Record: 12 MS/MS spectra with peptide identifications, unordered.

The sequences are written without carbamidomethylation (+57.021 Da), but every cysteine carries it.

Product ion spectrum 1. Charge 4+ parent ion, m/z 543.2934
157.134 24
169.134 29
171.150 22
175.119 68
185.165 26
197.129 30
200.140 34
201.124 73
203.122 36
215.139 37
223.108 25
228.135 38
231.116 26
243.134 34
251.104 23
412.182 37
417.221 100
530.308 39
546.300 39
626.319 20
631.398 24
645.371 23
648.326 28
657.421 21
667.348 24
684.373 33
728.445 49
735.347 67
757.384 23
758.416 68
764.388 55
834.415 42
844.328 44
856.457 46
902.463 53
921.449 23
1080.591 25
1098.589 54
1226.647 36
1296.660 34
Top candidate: LFAHHQPAPVQSVDLLGQGR
Confidence in the match: 90%
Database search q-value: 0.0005; Neutral mass: 2169.144 Da; Residues whose order the peaks leave open: L1-A8, P9-V10, S12-V13, G17-G19
Labelled peaks: 417.221 y4, 758.416 y7, 175.119 y1, 764.388 b14 2+, 1098.589 b10, 902.463 b8, 530.308 y5, 1226.647 b11, 1296.660 b12-NH3, 626.319 PVQSVD internal

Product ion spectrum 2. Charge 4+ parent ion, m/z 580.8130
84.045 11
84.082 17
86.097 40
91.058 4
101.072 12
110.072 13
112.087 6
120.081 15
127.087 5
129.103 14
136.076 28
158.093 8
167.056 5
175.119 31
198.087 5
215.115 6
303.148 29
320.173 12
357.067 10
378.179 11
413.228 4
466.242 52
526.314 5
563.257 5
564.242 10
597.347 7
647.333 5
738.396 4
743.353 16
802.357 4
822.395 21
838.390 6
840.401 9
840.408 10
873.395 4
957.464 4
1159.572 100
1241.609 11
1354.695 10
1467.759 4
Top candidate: KLGYTFHHQELLQQALTHR
Confidence in the match: 90%
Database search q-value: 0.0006; Neutral mass: 2319.223 Da; Residues whose order the peaks leave open: K1-E10, L12-Q14, T17-H18
Labelled peaks: 86.097 immonium L/I, 175.119 y1, 136.076 immonium Y, 84.082 immonium K-NH3, 120.081 immonium F, 110.072 immonium H, 101.072 immonium Q, 84.045 immonium E-H2O, 1241.609 b10, 1354.695 b11, 158.093 y1-NH3, 597.347 y5, 112.087 immonium R-NH3, 526.314 y4, 413.228 y3

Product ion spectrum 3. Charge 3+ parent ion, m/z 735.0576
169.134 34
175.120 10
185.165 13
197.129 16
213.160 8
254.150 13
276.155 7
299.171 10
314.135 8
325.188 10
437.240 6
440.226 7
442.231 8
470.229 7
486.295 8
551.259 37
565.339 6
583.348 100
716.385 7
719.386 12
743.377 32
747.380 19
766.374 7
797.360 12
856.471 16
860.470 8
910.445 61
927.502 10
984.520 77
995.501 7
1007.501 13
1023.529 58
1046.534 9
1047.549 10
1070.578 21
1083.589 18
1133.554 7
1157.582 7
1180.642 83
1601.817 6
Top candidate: LDGHQPVYIPVGALCPPLEK
Confidence in the match: 99%
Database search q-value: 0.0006; Neutral mass: 2202.151 Da; Residues whose order the peaks leave open: L1-Q5, P6-V7, A13-L14, P17-L18, E19-K20
Labelled peaks: 583.348 y5, 1180.642 y11, 984.520 y9, 910.445 b8, 1023.529 b9, 551.259 b5, 169.134 PV-CO internal, 743.377 y6, 747.380 b7, 1083.589 y10, 197.129 PV internal, 254.150 PVG internal, 719.386 a7, 325.188 QPV internal, 927.502 y8, 486.295 y4, 276.155 y2, 565.339 y5-H2O, 437.240 PPLE internal

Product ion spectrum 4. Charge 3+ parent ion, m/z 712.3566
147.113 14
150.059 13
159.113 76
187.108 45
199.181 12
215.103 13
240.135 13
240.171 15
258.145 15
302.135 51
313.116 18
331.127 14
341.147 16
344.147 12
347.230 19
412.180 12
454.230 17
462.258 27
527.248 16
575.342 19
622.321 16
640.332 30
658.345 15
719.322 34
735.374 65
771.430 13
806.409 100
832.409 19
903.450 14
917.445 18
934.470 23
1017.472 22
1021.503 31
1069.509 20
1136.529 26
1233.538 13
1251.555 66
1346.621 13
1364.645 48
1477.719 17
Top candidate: SVDVGSIILDDSQACIDSIK
Confidence in the match: 99%
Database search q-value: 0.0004; Neutral mass: 2134.048 Da; Residues whose order the peaks leave open: S1-V2, V4-I7, S18-I19
Labelled peaks: 806.409 y7, 159.113 a2, 1251.555 y11, 735.374 y6, 302.135 b3, 1364.645 y12, 187.108 b2, 1021.503 y9, 640.332 b7-H2O, 462.258 y4, 1136.529 y10, 934.470 y8, 575.342 y5, 347.230 y3, 313.116 DSQ-H2O internal, 917.445 y8-NH3, 1477.719 y13, 527.248 b6-H2O, 658.345 b7, 258.145 GSI internal, 331.127 DSQ internal, 147.113 y1, 1233.538 y11-H2O, 771.430 b8, 1346.621 y12-H2O, 240.135 GSI-H2O internal, 215.103 VD internal, 344.147 LDD internal

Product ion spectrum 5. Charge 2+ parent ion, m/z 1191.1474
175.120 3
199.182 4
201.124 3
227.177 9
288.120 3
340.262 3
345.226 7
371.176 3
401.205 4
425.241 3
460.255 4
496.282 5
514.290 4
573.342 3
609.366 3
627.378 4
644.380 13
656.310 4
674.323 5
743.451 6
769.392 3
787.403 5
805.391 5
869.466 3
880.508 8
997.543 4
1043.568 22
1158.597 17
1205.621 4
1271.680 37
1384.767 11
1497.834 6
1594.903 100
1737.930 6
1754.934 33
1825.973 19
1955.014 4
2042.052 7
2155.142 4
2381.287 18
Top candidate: LLLSEACPLILDYHVALDVAR
Confidence in the match: 99%
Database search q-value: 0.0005; Neutral mass: 2380.280 Da; Residues whose order the peaks leave open: P8-L9, V19-A20
Labelled peaks: 1594.903 y14, 1271.680 y11, 1754.934 y15, 1043.568 y9, 1825.973 y16, 1158.597 y10, 644.380 y6, 1384.767 y12, 227.177 b2, 880.508 y8, 2042.052 y18, 345.226 y3, 743.451 y7, 1737.930 b15, 787.403 b7, 2155.142 y19, 1955.014 y17, 627.378 b6, 199.182 a2, 997.543 b9, 401.205 LSEA internal, 460.255 y4, 609.366 b6-H2O, 869.466 b15 2+, 175.120 y1, 769.392 b7-H2O, 340.262 b3, 288.120 SEA internal, 573.342 y5, 371.176 CPL internal, 201.124 LS internal

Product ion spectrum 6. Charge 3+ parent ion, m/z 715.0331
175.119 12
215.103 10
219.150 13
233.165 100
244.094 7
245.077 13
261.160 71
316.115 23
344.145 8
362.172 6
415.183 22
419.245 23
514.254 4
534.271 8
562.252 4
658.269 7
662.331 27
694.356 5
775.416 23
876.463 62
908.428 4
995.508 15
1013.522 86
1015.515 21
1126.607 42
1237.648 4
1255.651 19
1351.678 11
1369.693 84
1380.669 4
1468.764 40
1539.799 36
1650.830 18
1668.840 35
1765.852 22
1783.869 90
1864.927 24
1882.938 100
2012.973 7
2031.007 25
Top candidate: IFVDEAVNELHTIQDMLR
Confidence in the match: 99%
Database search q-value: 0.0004; Neutral mass: 2142.077 Da; Residues whose order the peaks leave open: M16-L17
Labelled peaks: 1882.938 y16, 233.165 a2, 1783.869 y15, 1013.522 y8, 1369.693 y11, 261.160 b2, 876.463 y7, 1126.607 y9, 1468.764 y12, 1539.799 y13, 1668.840 y14, 662.331 y5, 1864.927 y16-H2O, 316.115 DEA internal, 775.416 y6, 419.245 y3, 1765.852 y15-H2O, 415.183 VDEA internal, 1015.515 y17 2+, 1255.651 y10, 1650.830 y14-H2O, 995.508 y8-H2O, 245.077 DE internal, 175.119 y1, 215.103 VD internal, 344.145 VDE internal, 534.271 y4, 244.094 NE internal, 2012.973 y17-NH3, 362.172 FVD internal, 1237.648 y10-H2O

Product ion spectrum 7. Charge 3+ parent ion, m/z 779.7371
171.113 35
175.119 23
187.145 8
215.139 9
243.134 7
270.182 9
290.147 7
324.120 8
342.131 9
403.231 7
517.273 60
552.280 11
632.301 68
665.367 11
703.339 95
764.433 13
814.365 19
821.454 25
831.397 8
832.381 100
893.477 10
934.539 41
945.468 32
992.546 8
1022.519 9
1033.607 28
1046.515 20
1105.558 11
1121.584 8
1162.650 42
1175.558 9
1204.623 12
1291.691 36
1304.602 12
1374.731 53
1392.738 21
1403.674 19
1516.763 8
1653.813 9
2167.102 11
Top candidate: VAVTELAHIVEETLEANNLDR picked at isotope +1
Confidence in the match: 90%
Neutral mass: 2336.189 Da (M+1 peak); Residues whose order the peaks leave open: V1-A2, T4-H8, E15-N17
Labelled peaks: 517.273 y4, 1374.731 b13-H2O, 1162.650 b11, 934.539 b9, 1291.691 b12, 171.113 b2, 1033.607 b10, 821.454 b8, 175.119 y1, 1392.738 b13, 814.365 y7-NH3, 215.139 TL internal, 270.182 b3, 831.397 y7, 187.145 TL-CO internal, 403.231 y3, 243.134 EL internal, 290.147 y2

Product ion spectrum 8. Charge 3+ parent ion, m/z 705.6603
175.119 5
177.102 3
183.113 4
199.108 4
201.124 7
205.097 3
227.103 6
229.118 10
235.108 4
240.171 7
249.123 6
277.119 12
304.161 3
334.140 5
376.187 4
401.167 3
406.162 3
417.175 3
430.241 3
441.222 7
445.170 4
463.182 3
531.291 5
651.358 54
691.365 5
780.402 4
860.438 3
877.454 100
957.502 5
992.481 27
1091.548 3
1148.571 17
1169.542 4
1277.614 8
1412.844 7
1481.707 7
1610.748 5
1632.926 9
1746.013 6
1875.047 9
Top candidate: LDFEEGFEGVDPEPLHER
Confidence in the match: 99%
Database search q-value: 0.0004; Neutral mass: 2113.959 Da; Residues whose order the peaks leave open: L1-D2, G6-F7, P14-L15
Labelled peaks: 877.454 y7, 651.358 y5, 992.481 y8, 1148.571 y10, 277.119 FE internal, 229.118 b2, 1277.614 y11, 441.222 y3, 1481.707 y13, 201.124 a2, 249.123 FE-CO internal, 227.103 PE internal, 175.119 y1, 334.140 EGF internal, 1610.748 y14, 780.402 y6, 199.108 PE-CO internal, 376.187 b3, 177.102 GF-CO internal, 205.097 GF internal, 1091.548 y9, 304.161 y2, 463.182 FEEG internal, 406.162 FEE internal, 401.167 EGVD internal

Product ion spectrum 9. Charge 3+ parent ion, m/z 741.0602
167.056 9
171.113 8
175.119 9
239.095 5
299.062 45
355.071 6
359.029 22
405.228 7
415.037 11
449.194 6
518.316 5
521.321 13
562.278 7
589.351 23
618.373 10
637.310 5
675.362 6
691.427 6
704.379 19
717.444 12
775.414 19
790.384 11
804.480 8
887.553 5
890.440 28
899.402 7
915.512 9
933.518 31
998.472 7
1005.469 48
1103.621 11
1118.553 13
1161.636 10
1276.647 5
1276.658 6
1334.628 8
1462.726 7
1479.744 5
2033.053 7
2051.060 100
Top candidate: AVPGRPIPVSELDDADALMVR
Confidence in the match: 99%
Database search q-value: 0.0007; Neutral mass: 2220.159 Da; Residues whose order the peaks leave open: A1-V2, P3-I7, P8-V9, S10-E11, M19-V20
Labelled peaks: 2051.060 y19, 1005.469 y9, 890.440 y8, 589.351 y5, 704.379 y6, 775.414 y7, 1118.553 y10, 521.321 PGRPI internal, 1103.621 b11, 618.373 PGRPIP internal, 175.119 y1, 1334.628 y12, 171.113 b2, 2033.053 y19-H2O, 405.228 y3, 691.427 b7, 518.316 y4, 887.553 b9

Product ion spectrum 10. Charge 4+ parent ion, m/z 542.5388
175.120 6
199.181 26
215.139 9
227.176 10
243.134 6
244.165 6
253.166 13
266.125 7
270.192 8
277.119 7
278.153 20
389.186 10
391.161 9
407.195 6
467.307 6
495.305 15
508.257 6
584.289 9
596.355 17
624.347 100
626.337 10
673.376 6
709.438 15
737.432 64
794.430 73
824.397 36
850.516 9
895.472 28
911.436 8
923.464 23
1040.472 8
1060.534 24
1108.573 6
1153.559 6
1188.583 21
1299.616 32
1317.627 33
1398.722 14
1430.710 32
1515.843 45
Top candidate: LRPGAELLEGAHVGNFVEMK
Confidence in the match: 99%
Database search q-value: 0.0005; Neutral mass: 2166.126 Da; Residues whose order the peaks leave open: L1-R2, P3-A5, G10-A11, G14-V17, M19-K20
Labelled peaks: 624.347 b6, 737.432 b7, 824.397 y7, 1317.627 y12, 1299.616 y12-H2O, 1430.710 y13, 199.181 LL-CO internal, 1060.534 y9, 923.464 y8, 1188.583 y11, 278.153 y2, 596.355 a6, 709.438 a7, 495.305 b5, 253.166 b2-NH3, 389.186 y3-H2O, 227.176 LL internal, 850.516 b8, 215.139 EL-CO internal, 270.192 b2, 266.125 GAH internal, 467.307 a5, 175.120 b3-H2O 2+, 243.134 EL internal, 407.195 y3

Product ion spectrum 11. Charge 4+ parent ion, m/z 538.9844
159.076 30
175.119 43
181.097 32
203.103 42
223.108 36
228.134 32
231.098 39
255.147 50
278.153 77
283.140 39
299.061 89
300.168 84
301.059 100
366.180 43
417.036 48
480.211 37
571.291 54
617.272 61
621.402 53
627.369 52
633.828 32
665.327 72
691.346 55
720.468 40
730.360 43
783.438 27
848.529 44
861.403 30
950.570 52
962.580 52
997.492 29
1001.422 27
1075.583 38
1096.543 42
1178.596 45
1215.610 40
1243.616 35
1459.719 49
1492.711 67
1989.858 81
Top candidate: YSDGDRHAFDQMLHSMDK
Confidence in the match: 90%
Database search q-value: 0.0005; Neutral mass: 2151.908 Da; Residues whose order the peaks leave open: S2-Q11, S15-K18
Labelled peaks: 1989.858 y17, 617.272 y5, 730.360 y6, 480.211 y4, 223.108 a2, 861.403 y7

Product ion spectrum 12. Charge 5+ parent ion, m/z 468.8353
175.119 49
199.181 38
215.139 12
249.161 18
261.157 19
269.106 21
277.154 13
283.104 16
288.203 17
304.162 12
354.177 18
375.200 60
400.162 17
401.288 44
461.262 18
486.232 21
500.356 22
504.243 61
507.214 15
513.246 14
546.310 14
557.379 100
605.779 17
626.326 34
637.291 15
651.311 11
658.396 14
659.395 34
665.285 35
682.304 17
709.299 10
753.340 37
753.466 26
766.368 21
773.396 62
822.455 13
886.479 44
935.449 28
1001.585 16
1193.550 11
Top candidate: MHEHATKFETEILFDHINK
Confidence in the match: 90%
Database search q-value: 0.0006; Neutral mass: 2339.140 Da; Residues whose order the peaks leave open: M1-H2, E3-I12, D15-I17, N18-K19
Labelled peaks: 773.396 y6, 886.479 y7, 626.326 y5, 269.106 b2, 261.157 y2

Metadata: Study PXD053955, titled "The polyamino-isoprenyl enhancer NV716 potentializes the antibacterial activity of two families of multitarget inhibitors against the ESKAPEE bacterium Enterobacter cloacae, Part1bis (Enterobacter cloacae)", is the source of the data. In terms of species, the sample is from Enterobacter cloacae. The digesting enzyme was trypsin. Tandem mass spectra were obtained on Q Exactive Plus. Peaks come from MaxQuant's processed lists, in which most multiply charged fragments are given as 1+.